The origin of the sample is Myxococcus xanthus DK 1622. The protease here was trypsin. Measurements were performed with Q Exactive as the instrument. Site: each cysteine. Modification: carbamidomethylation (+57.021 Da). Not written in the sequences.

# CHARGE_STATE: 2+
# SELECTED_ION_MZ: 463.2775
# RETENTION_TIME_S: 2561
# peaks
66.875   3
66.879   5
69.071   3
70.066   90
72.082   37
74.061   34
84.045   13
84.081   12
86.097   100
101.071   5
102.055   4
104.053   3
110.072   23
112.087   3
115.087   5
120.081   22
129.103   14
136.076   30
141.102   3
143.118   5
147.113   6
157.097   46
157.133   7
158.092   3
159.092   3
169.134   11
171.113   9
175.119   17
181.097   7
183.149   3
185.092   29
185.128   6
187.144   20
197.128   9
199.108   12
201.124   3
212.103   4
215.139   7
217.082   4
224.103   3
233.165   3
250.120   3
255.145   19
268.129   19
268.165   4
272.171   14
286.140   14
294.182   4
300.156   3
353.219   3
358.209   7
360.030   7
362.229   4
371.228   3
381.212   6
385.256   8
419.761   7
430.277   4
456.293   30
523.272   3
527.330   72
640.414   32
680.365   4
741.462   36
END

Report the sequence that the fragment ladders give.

The precursor is at m/z 463.2775, its charge is 2+, and its neutral mass is 924.540 Da.

y series (read from the C-terminus; start 19.018, water plus a proton):
y1 175.119: +156.101 = R
y2 272.171: +97.052 = P
y3 385.256: +113.085 = L/I
y4 456.293: +71.037 = A
y5 527.330: +71.037 = A
y6 640.414: +113.084 = L/I
y7 741.462: +101.048 = T
Step from the final y ion to the whole peptide (MH+): 184.09 = a gap (could be P + S, in either order)

b series, reading in from the N-terminus, initial value a proton (1.007):
b2 185.092: +184.085 = a gap (could be P + S, in either order)
b3 286.140: +101.048 = T

Sequence with mass gaps: (184.085 Da)TLAALPR. Read L as L or I.

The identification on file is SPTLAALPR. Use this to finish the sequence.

The gap of 184.085 is SP, calculated 184.085.
Its calculated mass is 924.539 Da, and the precursor gives 924.540.

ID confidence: 99%
Ions assigned:
- immonium P, 70.066
- immonium T, 74.061
- immonium L/I, 86.097
- immonium R-17, 112.087
- a2, 157.097
- internal-LA-28, 157.133
- y1-17, 158.092
- internal-PT-28, 171.113
- y1, 175.119
- internal-PT-18, 181.097
- b2, 185.092
- internal-LA, 185.128
- internal-TL-28, 187.144
- internal-TL-18, 197.128
- internal-PT, 199.108
- internal-TL, 215.139
- y2-17, 255.145
- b3-18, 268.129
- y2, 272.171
- b3, 286.140
- internal-AALP, 353.219
- y7-18^2+, 362.229
- b4-18, 381.212
- y3, 385.256
- y8^2+, 419.761
- y4, 456.293
- y5, 527.330
- y6, 640.414
- y7, 741.462